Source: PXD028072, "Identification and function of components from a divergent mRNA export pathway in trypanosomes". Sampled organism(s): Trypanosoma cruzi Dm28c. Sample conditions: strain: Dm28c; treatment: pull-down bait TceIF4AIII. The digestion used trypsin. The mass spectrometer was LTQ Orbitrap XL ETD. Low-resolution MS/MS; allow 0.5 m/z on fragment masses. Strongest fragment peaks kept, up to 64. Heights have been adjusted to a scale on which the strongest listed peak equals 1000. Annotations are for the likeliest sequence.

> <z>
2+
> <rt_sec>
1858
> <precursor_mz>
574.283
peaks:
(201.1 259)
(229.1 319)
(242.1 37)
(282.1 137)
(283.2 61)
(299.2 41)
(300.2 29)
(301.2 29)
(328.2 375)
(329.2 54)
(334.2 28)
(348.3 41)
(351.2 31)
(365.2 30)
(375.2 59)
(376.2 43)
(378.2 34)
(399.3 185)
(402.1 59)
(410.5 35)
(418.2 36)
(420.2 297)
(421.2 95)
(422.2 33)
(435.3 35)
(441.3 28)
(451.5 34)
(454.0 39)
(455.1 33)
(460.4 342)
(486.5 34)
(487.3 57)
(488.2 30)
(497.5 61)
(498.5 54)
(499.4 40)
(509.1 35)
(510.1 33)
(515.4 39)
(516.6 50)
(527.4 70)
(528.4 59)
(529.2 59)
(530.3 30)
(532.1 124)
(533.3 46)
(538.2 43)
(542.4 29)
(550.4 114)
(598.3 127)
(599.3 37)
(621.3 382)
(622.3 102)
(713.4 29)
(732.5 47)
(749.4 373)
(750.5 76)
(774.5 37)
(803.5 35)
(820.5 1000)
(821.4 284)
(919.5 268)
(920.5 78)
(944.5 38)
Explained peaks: {"201.1": "a2", "229.1": "b2", "328.2": "b3", "348.3": "y4", "399.3": "b4", "418.2": "y5-NH3", "435.3": "y5", "460.4": "y10++", "527.4": "b5", "550.4": "y6", "598.3": "b6", "599.3": "b6 isotope", "621.3": "y7", "622.3": "y7 isotope", "713.4": "b7", "732.5": "y8-NH3", "749.4": "y8", "750.5": "y8 isotope", "820.5": "y9", "821.4": "y9 isotope", "919.5": "y10", "920.5": "y10 isotope", "944.5": "b10"}
Top candidate: DLVAQAS(fo)SGSGK (probable)
Monoisotopic mass: 1146.5517 Da | Cleavages seen: 8 of 11 | Precursor neutral mass: 1146.551 Da | Residues whose order the peaks leave open: D1-L2, G9-S10, G11-K12